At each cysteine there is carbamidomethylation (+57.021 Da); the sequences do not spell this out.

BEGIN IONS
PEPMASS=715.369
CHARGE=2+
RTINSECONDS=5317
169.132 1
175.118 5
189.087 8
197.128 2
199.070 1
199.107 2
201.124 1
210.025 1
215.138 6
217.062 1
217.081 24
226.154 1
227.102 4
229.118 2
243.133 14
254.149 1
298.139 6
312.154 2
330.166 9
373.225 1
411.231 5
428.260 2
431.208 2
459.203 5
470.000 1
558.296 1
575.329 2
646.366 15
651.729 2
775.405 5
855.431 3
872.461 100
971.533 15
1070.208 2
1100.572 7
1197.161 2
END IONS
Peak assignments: y1+ +R at 175.118 | y4+ +GPV at 428.260 | y5+ +F at 575.329 | y6+ +A at 646.366 | y7+ +E at 775.405 | y8+ +P at 872.461 | y9+ +V at 971.533 | y10+ +E at 1100.572 | b2+ +SE at 217.081 | b3+ +I at 330.166 | b4+ +E at 459.203 | y4-NH3+ at 411.231 | y5-NH3+ at 558.296 | y8-NH3+ at 855.431 | b2-H2O+ at 199.070 | b3-H2O+ at 312.154 | a2+ at 189.087 | internal-VP-CO at 169.132 | internal-VP at 197.128 | internal-PE-CO at 199.107 | internal-EV-CO at 201.124 | internal-EI-CO at 215.138 | internal-PE at 227.102 | internal-EV at 229.118 | internal-EI at 243.133 | internal-GPV at 254.149 | internal-PEA at 298.139
Peptide call: SEIEVPEAFGPVR 50% / SELEVPEAFGPVR 50%
Neutral mass: 1428.723 Da

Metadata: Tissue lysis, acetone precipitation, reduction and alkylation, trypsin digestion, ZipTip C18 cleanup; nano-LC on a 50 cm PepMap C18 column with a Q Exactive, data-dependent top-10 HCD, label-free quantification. Peptides were generated by digestion with trypsin. Source instrument: Q Exactive.